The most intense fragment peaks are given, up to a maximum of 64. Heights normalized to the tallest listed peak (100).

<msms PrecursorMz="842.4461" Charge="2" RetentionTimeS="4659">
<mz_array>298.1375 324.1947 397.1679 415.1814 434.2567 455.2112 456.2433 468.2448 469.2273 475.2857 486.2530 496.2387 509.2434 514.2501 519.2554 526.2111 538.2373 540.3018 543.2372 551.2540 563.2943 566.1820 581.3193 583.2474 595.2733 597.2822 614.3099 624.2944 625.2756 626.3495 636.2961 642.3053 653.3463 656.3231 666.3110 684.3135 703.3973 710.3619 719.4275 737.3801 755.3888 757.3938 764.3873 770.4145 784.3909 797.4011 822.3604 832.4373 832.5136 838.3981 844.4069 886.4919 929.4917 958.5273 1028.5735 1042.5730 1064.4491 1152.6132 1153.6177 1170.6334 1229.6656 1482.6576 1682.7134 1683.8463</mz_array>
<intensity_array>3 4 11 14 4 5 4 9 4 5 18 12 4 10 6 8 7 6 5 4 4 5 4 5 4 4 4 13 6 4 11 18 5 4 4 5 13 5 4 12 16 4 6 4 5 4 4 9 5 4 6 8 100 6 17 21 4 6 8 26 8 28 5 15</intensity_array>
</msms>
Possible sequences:
- EGLDVQLPEEVASAVK [strong, 90%]
Elemental formula: C73H122N18O27
Monoisotopic mass: 1682.8727 Da
Intensity explained: 58%
Bonds covered: 7 of 15
Residues whose order the peaks leave open: E1-D4, E10-V11, A12-K16
What each peak is: 929.4917 -> y9, 1170.6334 -> y11, 1042.5730 -> y10, 642.3053 -> b6, 486.2530 -> a5, 755.3888 -> b7, 415.1814 -> b4, 703.3973 -> y7, 624.2944 -> b6-H2O, 737.3801 -> b7-H2O, 496.2387 -> b5-H2O, 397.1679 -> b4-H2O, 514.2501 -> b5, 832.4373 -> y8, 468.2448 -> int(QLPE), 1153.6177 -> y11-NH3, 1152.6132 -> y11-H2O, 625.2756 -> b6-NH3, 455.2112 -> int(PEEV), 475.2857 -> y5, 614.3099 -> a6, 456.2433 -> y9-H2O²⁺, 469.2273 -> int(LPEE), 626.3495 -> y12-H2O²⁺

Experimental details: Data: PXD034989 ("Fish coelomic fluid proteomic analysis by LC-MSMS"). Enzymatic digestion was performed using trypsin. The data come from timsTOF Pro.